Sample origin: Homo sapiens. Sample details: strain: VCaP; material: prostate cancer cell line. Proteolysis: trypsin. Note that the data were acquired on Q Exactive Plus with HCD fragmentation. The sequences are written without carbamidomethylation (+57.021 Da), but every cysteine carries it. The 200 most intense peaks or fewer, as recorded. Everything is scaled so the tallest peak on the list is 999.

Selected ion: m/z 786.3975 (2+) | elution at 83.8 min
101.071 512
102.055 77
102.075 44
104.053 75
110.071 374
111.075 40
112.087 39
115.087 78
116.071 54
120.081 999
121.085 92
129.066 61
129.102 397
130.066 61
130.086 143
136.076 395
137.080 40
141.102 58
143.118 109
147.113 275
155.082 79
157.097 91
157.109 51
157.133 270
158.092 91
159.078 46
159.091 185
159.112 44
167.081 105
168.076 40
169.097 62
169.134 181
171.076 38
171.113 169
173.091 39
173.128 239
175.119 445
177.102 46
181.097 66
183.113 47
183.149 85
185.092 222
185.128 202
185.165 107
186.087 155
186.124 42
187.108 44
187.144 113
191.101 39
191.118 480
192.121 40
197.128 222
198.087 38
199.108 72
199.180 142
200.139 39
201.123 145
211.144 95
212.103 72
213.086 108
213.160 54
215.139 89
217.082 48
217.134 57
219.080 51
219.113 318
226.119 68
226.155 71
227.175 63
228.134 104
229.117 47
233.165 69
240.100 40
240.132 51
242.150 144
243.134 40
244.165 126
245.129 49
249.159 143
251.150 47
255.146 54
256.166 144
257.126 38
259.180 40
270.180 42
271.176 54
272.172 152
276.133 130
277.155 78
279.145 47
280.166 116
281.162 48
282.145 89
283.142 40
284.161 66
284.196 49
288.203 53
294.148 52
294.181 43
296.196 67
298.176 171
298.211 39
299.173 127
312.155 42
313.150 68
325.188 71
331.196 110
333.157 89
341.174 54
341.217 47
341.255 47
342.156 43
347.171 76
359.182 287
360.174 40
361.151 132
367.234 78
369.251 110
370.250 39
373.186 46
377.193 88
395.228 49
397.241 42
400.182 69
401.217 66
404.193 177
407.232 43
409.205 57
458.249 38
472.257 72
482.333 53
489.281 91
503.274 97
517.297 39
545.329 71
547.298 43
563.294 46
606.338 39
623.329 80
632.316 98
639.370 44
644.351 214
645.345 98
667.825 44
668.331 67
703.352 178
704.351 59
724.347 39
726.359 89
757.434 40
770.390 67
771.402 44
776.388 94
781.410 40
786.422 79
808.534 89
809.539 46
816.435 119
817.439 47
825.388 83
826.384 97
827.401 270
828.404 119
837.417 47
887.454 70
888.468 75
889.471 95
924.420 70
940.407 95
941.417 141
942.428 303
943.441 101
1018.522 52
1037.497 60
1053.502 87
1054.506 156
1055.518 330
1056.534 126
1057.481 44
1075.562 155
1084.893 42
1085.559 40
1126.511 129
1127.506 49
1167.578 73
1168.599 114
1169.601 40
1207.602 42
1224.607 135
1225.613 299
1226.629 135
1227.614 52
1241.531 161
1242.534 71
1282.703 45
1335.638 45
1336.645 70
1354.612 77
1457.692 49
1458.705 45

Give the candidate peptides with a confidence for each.
AFQGLLDTYSVW(ox)R, 0.90

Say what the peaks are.
- imm Q, 101.07
- imm Q isotope, 102.08
- imm R-NH3, 112.09
- imm F, 120.08
- imm F isotope, 121.09
- imm Y, 136.08
- imm Y isotope, 137.08
- y1-H2O, 157.11
- y1-NH3, 158.09
- imm W, 159.09
- y1, 175.12
- a2, 191.12
- a2 isotope, 192.12
- b2, 219.11
- int. GLL, 284.20
- int. QGL, 299.17
- int. FQG, 333.16
- b3, 347.17
- y2-H2O, 359.18
- y2, 377.19
- b4, 404.19
- y3-H2O, 458.25
- y4, 563.29
- y11-H2O 2+, 668.33
- y5, 726.36
- y6, 827.40
- y6 isotope, 828.40
- y7-H2O, 924.42
- y7, 942.43
- y8-H2O, 1037.50
- y8, 1055.52
- y9, 1168.60
- y9 isotope, 1169.60
- y10-H2O, 1207.60
- y10, 1225.61
- y11-NH3, 1336.65

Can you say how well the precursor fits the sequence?
The expected m/z is 786.3963, making the error +1.6 ppm.

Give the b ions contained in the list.
b2, b3 and b4.